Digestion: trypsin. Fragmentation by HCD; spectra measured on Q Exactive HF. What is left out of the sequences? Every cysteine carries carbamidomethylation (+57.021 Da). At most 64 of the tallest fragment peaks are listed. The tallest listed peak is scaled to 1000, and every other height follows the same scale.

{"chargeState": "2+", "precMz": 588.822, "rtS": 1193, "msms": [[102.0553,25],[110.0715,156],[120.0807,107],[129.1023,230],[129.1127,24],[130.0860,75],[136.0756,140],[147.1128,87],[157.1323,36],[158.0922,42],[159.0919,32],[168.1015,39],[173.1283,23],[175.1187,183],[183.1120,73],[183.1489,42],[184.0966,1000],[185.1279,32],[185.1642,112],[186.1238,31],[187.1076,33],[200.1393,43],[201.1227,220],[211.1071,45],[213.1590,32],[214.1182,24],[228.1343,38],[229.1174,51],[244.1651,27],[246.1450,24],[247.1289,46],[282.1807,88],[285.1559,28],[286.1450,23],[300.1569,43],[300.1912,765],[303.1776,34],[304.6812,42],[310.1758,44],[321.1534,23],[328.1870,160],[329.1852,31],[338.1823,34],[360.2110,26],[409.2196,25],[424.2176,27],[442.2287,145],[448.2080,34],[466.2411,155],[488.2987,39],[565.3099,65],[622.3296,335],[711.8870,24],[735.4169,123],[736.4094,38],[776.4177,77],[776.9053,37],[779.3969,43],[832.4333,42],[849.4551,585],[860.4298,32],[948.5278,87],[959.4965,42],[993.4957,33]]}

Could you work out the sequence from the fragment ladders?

The precursor sits at m/z 588.822 with charge 2+, so the neutral mass is 1175.629 Da.

y series, C-terminal residue first, counted from water plus a proton (19.018):
y1 175.1187: +156.1009 = R
y2 338.1823: +163.0636 = Y
y3 409.2196: +71.0373 = A
y4 466.2411: +57.0215 = G
y5 565.3099: +99.0688 = V
y6 622.3296: +57.0197 = G
y7 735.4169: +113.0873 = L/I
y8 849.4551: +114.0382 = N
y9 948.5278: +99.0727 = V
Between the last y ion and the whole peptide (MH+): 228.11 = a gap that fits D + L/I, or E + V, or M + P (order open)

Reading the b ions from the N-terminus, with a proton (1.007) as the start:
b ion 328.1870: +327.1797 = a stretch of undetermined residues
b ion 442.2287: +114.0417 = N

Together the steps give [gap 228.11]VNLGVGAYR, with each open stretch written as its mass. L is written for L/I.

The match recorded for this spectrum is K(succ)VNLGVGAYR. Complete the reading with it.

K(succ) accounts for the 228.11 gap (calc. 228.111).
Total: 1175.630 Da calculated, 1175.629 Da from the precursor.

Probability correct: 99%
Peaks accounted for: 129.11 (R immonium) | 136.08 (Y immonium) | 158.09 (y1-17) | 175.12 (y1) | 186.12 (int VN-28) | 200.14 (int NL-28) | 201.12 (a1) | 214.12 (int VN) | 228.13 (int NL) | 285.16 (int NLG) | 300.19 (a2) | 310.18 (b2-18) | 321.15 (y2-17) | 328.19 (b2) | 338.18 (y2) | 409.22 (y3) | 424.22 (b3-18) | 442.23 (b3) | 466.24 (y4) | 565.31 (y5) | 622.33 (y6) | 735.42 (y7) | 832.43 (y8-17) | 849.46 (y8) | 948.53 (y9)